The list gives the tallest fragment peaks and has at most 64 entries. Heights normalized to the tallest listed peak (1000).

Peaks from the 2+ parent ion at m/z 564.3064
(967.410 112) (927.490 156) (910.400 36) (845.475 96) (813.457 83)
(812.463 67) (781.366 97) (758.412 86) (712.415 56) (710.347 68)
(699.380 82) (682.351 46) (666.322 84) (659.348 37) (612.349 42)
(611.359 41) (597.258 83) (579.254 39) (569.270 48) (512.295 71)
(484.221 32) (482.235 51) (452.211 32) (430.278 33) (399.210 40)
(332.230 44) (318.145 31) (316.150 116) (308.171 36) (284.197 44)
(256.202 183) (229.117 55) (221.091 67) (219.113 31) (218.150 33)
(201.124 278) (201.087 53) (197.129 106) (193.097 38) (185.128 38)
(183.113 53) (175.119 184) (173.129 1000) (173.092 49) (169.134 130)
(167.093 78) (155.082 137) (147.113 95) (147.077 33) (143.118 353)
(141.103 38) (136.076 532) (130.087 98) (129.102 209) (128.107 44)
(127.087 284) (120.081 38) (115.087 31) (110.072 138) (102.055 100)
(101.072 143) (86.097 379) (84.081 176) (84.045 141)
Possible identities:
* TVDLSSH(+57.02)LAK 0.70
* anything else 0.30
Fragment ions:
173.13: a2
86.10: imm(L/I)
201.12: b2
129.10: y1-H2O
84.08: imm(K-NH3)
927.49: y8
110.07: imm(H)
316.15: b3
130.09: y1-NH3
147.11: y1
699.38: y6
812.46: y7
183.11: b2-H2O
482.24: int(LSSH(+57.02))
682.35: y6-NH3
612.35: y5
218.15: y2

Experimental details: This one is from Homo sapiens. Sample conditions: run type: fraction series; strain: 143B osteosarcoma-derived cybrid; genotype: lacking mitochondrial MT-CO2 (Cox2); extract: blue-native gel slice, in-gel tryptic digest; fraction: 30. For digestion, trypsin was used. Acquired on Q Exactive with HCD.